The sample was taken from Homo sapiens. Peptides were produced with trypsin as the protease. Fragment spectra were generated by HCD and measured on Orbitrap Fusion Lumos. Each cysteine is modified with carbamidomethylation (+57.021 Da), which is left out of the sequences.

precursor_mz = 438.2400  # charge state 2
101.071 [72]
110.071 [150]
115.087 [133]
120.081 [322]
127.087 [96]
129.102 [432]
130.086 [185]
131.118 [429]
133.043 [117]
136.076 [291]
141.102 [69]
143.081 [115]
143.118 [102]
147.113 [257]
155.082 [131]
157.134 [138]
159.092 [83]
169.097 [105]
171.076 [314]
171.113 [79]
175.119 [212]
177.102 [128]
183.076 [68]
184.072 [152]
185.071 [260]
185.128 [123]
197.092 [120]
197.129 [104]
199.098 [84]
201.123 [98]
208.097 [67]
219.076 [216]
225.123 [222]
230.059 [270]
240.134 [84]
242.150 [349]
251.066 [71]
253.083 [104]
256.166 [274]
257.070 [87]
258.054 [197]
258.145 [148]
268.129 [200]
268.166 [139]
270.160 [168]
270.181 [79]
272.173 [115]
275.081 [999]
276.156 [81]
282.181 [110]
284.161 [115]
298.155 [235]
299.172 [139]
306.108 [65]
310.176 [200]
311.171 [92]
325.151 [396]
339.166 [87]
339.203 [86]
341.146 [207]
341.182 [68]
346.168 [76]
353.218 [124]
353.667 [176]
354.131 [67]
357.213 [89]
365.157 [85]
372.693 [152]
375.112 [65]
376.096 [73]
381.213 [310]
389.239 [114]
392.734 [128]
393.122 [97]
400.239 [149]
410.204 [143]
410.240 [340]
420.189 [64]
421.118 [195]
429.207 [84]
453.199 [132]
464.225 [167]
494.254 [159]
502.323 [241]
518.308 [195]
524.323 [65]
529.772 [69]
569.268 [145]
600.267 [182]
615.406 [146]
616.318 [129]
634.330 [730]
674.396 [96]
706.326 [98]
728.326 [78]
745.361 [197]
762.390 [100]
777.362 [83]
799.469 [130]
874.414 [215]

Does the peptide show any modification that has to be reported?
No modifications to list.

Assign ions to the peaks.
y1 175.119
y6 634.330
y8 762.390
b2 171.113
b3 242.150
b5 410.240
y6-18 616.318
y8-17 745.361
y8-18^2 372.693
a2 143.118
Imm-F 120.081

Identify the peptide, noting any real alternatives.
IGAAPFSGR (confidence 0.95)

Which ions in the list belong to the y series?
y1, y6 and y8.